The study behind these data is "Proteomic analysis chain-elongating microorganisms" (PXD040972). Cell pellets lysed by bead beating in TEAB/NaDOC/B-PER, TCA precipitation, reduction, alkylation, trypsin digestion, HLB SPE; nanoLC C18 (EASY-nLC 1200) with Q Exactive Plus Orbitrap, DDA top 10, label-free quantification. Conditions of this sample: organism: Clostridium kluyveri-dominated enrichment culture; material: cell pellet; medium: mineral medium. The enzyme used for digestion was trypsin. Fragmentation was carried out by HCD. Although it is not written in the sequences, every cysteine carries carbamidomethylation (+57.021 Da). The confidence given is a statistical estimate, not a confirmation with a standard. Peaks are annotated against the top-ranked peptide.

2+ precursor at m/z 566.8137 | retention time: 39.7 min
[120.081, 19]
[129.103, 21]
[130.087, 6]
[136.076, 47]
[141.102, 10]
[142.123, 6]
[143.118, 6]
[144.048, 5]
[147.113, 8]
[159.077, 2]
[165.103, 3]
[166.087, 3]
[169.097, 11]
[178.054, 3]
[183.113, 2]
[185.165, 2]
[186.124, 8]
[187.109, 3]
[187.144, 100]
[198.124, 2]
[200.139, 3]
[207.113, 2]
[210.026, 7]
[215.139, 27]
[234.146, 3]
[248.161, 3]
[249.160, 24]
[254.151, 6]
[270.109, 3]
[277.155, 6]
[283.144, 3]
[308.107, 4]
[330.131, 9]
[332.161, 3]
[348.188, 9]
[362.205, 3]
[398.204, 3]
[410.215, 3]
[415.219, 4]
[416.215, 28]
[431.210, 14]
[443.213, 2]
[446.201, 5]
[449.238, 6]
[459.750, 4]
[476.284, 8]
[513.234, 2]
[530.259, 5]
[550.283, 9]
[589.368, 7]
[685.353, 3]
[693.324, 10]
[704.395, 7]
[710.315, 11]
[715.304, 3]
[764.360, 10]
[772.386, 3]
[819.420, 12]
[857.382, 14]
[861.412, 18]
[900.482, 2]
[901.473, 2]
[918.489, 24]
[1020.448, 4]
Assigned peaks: 187.144 a2+, 215.139 b2+, 918.489 y8+, 129.103 y1-H2O+, 819.420 y7+, 348.188 y3+, 330.131 internal VDD, 147.113 y1+, 476.284 y4+, 589.368 y5+, 704.395 y6+, 130.087 y1-NH3+, 459.750 y8++, 234.146 y2+, 410.215 y7++, 443.213 internal IVDD, 900.482 y8-H2O+
Match: TIVDDIKNSK
Reliability: near certain
Lower-ranked matches: -
Mass error: -0.6 ppm; Matched intensity: 42%; Backbone bonds with an ion: 8 of 9; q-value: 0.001; Precursor neutral mass: 1131.613 Da; Residues the ladder does not order: T1-I2
Probably mixed in: LYFCTSNTK (2+), giving 248.161 y2+, 277.155 b2+, 362.205 y3+, 449.238 y4+, 550.283 y5+, 710.315 y6+, 857.382 y7+, 1020.448 y8+